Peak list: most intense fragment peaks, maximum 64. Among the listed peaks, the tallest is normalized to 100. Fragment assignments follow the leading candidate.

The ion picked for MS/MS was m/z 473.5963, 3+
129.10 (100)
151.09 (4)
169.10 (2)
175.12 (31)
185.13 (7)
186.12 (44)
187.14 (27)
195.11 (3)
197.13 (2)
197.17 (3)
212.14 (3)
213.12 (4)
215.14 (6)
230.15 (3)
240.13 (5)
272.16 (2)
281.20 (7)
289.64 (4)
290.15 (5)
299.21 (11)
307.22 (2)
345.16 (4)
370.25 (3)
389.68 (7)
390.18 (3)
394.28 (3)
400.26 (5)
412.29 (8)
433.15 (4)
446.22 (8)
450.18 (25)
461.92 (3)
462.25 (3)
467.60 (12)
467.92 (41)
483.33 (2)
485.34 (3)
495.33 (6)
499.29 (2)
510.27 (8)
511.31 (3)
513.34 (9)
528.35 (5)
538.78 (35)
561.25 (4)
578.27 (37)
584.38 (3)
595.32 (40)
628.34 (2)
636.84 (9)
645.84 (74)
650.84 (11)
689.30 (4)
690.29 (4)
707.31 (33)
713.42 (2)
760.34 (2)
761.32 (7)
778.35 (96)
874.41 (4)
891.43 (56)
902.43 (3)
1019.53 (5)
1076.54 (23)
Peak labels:
| m/z | ion |
|---|---|
| 778.35 | y6+ |
| 645.84 | y11++ |
| 891.43 | y7+ |
| 186.12 | internal-GK |
| 467.92 | precursor-NH3+++ |
| 595.32 | y10++ |
| 578.27 | y4+ |
| 538.78 | y9++ |
| 707.31 | y5+ |
| 175.12 | y1+ |
| 187.14 | internal-TL-CO |
| 450.18 | y3+ |
| 1076.54 | y9+ |
| 467.60 | precursor-H2O+++ |
| 299.21 | internal-LGK |
| 636.84 | y11-H2O++ |
| 412.29 | internal-LGKI |
| 510.27 | y8++ |
| 446.22 | y7++ |
| 389.68 | y6++ |
| 185.13 | internal-IA |
| 761.32 | y6-NH3+ |
| 215.14 | internal-TL |
| 290.15 | y2+ |
| 400.26 | b4+ |
| 528.35 | b5+ |
| 1019.53 | y8+ |
| 345.16 | y5-H2O++ |
| 289.64 | y4++ |
| 689.30 | y5-H2O+ |
| 213.12 | b2-NH3+ |
| 561.25 | y4-NH3+ |
| 433.15 | y3-NH3+ |
| 874.41 | y7-NH3+ |
| 690.29 | y5-NH3+ |
| 230.15 | b2+ |
| 370.25 | internal-GKIA |
| 212.14 | b2-H2O+ |
| 197.13 | internal-TL-H2O |
| 760.34 | y6-H2O+ |
| 272.16 | internal-TLG |
Peptide call: KTLGKIAEKC(+57.02)DR
Match probability: 0.99
Error: -2.9 ppm | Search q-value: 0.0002 | Neutral mass: 1417.767 Da | Residues whose order the peaks leave open: none

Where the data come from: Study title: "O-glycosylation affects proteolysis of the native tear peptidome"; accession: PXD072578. The analysed material came from Homo sapiens. Recorded for this sample: material: tear fluid; extract: endogenous peptides (10 kDa filtrate). Sample preparation did not include digestion with a protease. Note that the data were acquired on Orbitrap Eclipse with HCD fragmentation.